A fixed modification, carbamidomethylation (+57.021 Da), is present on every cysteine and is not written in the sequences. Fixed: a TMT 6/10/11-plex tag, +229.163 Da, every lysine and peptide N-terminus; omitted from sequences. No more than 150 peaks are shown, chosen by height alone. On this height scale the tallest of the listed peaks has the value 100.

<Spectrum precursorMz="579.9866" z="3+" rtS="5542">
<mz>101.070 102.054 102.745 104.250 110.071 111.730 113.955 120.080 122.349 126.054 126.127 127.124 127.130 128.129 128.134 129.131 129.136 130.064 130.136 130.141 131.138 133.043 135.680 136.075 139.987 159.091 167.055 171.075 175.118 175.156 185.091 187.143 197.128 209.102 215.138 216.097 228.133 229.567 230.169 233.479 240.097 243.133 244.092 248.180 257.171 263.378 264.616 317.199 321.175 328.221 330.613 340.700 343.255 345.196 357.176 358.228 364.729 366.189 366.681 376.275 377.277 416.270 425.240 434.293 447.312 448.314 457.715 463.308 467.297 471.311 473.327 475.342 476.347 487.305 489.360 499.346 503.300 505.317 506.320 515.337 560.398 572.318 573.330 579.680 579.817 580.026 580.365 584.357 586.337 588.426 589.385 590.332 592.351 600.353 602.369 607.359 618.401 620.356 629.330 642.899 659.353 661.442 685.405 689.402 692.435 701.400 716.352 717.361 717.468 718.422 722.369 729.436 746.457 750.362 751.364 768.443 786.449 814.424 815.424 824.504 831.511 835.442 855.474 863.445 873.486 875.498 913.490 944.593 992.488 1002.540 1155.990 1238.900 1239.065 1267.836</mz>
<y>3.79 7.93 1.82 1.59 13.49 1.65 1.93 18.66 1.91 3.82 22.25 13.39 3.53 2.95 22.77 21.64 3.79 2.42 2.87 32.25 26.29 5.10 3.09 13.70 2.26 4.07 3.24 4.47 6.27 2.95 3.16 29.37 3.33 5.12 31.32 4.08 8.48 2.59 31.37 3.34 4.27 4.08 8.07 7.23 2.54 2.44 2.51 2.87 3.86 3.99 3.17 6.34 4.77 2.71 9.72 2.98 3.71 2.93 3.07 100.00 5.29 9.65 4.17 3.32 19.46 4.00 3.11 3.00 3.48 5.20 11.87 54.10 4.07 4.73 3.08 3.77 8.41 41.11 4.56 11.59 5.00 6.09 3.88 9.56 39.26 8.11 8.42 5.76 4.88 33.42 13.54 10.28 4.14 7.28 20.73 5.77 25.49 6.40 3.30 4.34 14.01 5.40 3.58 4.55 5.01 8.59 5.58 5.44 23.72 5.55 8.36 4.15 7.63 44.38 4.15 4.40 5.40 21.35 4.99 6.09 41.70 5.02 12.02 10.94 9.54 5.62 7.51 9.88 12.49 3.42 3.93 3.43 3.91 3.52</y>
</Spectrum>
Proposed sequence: SVSSCIEQLEK
Posterior probability: 0.99
Modified residues: only the fixed ones
Formula: C68[13C]8H130N16[15N]2O25S
Calculated monoisotopic mass: 1736.9384 Da
Source protein: Huntingtin interacting protein 1 (HIP1, A0ABI7WAI4)
Residues: 663-673
Protein's organism: Felis catus
Precursor neutral mass: 1736.938 Da
Ion assignments: 101.070 [Imm-Q], 102.054 [Imm-E], 126.127 [reporter ion], 127.124 [reporter ion], 127.130 [reporter ion], 128.129 [reporter ion], 128.134 [reporter ion], 129.131 [reporter ion], 129.136 [reporter ion], 130.136 [reporter ion], 130.141 [reporter ion], 131.138 [reporter ion], 133.043 [Imm-C(cam)], 230.169 [whole tag], 317.199 [b1], 364.729 [y4-18^2+], 376.275 [y1], 377.277 [y1 13C], 416.270 [b2], 487.305 [y2-18], 503.300 [b3], 505.317 [y2], 506.320 [y2 13C], 572.318 [b4-18], 590.332 [b4], 618.401 [y3], 722.369 [a5], 729.436 [y4-17], 746.457 [y4], 750.362 [b5], 751.364 [b5 13C], 863.445 [b6], 875.498 [y5], 992.488 [b7]

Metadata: The material is from Felis catus. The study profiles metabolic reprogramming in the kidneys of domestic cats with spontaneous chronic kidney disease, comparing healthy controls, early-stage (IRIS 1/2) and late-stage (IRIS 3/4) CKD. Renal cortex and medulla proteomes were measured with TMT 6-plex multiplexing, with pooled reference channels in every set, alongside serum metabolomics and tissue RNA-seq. Sample conditions: material: kidney cortex. Cleavage enzyme: trypsin. What were the spectra measured on? Orbitrap Fusion Lumos.